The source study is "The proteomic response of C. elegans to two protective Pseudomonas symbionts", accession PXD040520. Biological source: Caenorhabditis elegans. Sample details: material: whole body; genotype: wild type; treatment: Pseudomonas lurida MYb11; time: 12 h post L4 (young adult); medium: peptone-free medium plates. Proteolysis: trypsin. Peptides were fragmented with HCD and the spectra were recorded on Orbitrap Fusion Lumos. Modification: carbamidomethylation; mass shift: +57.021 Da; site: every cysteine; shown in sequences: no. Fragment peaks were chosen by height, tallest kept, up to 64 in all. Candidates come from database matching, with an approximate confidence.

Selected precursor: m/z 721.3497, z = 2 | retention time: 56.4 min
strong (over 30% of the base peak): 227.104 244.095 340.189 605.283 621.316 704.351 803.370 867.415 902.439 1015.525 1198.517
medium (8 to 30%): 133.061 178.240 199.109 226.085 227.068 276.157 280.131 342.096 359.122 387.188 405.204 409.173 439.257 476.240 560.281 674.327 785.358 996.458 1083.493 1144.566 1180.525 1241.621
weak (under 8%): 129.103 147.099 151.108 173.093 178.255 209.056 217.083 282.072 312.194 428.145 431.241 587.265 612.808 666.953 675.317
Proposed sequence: EAPEIVENEQQR - 99%
Mods: none; Share of listed intensity explained: 56%; Bond coverage: 8 of 11; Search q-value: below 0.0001; Residues the ladder does not order: E1-A2, Q10-R12
Assignments:
  431.24 y(3)+
  560.28 y(4)+
  674.33 y(5)+
  803.37 y(6)+
  902.44 y(7)+
  1015.53 y(8)+
  1144.57 y(9)+
  1241.62 y(10)+
  621.32 y(10)++
  785.36 y(6)-H2O+
  280.13 b(3)-H2O+
  409.17 b(4)-H2O+
  173.09 a(2)+
  199.11 internal-PE-CO
  226.09 internal-EN-H2O
  227.10 internal-PE
  244.10 internal-EN
  340.19 internal-PEI
  439.26 internal-PEIV